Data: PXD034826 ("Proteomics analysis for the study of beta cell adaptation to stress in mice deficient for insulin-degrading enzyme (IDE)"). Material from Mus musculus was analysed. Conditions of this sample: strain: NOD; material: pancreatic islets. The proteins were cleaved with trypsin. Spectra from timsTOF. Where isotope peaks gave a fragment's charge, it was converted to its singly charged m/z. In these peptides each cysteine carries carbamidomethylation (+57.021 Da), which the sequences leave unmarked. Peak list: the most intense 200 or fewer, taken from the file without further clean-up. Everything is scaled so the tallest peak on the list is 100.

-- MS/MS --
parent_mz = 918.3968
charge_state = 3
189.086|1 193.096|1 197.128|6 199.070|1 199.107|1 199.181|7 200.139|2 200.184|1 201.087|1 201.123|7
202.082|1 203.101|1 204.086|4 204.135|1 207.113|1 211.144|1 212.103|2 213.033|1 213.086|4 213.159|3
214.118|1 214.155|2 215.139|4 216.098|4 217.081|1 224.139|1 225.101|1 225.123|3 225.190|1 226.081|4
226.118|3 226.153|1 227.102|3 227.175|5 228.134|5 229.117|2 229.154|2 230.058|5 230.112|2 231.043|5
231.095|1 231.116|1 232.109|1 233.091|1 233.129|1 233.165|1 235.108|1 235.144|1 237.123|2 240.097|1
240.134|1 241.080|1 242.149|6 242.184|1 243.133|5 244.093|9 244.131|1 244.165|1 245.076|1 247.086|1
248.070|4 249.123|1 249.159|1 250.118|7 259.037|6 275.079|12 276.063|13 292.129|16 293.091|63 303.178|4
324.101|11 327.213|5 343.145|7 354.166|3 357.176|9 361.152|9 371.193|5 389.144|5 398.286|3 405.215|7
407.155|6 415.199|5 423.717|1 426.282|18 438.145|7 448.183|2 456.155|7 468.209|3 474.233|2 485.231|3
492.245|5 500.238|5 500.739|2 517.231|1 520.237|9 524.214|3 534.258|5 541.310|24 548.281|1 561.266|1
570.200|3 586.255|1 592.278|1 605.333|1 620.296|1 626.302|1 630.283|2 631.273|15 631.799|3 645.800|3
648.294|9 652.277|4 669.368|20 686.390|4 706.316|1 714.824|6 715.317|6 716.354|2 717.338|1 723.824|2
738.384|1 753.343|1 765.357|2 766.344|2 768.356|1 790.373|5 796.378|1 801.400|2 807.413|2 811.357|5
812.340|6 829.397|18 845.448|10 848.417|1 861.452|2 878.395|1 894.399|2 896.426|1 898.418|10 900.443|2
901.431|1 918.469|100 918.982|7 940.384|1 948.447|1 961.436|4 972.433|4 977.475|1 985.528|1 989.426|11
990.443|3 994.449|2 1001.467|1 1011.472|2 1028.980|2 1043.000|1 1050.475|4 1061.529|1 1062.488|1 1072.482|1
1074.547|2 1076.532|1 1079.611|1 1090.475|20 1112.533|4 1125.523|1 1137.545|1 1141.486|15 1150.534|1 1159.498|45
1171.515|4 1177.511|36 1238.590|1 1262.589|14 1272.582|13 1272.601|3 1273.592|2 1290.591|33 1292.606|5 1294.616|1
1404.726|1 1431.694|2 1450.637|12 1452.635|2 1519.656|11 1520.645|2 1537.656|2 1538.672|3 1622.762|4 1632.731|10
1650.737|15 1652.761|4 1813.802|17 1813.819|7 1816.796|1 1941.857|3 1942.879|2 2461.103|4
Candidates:
#1 RGIVDQCCTSICSLYQLENYCN (high)
Mods: only the fixed ones
Elemental formula: C112H177N33O40S4
Error: -1.0 ppm
Intensity explained: 58%
Backbone bonds with an ion: 17 of 21
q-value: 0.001
Neutral mass: 2752.169 Da
Stretches of unproven order: R1-I3, L17-E18, C21-N22
Fragment assignments:
189.086: internal TS
201.123: internal SI
213.159: internal IV
214.155: internal QL-CO
215.139: internal LE-CO
216.098: internal DQ-CO
225.123: internal LE-H2O
230.058: internal CS-H2O
242.149: internal QL
243.133: internal LE
244.093: internal DQ
248.070: internal CS
275.079: y2-H2O
276.063: y2-NH3
292.129: internal YQ
293.091: y2
324.101: internal YC
327.213: b3
343.145: internal SIC-H2O
357.176: internal LEN
361.152: internal SIC
371.193: internal QLE
389.144: internal ENY-H2O
398.286: a4
405.215: internal LYQ
407.155: internal ENY
415.199: b7^2
426.282: b4
438.145: y3-H2O
448.183: internal SICS
456.155: y3
492.245: internal SLYQ
520.237: internal LENY
524.214: internal CSLY
534.258: internal YQLE
541.310: b5
570.200: y4
645.800: b11^2
669.368: b6
801.400: a7
829.397: b7
940.384: y7
961.436: a8
989.426: b8
1062.488: a9
1090.475: b9
1159.498: b10-H2O
1177.511: b10
1262.589: a11
1272.582: b11-H2O
1273.592: b11-H2O isotope
1290.591: b11
1450.637: b12
1519.656: b13-H2O
1537.656: b13
1538.672: b13 isotope
1632.731: b14-H2O
1650.737: b14
1813.802: b15
1941.857: b16
2461.103: b20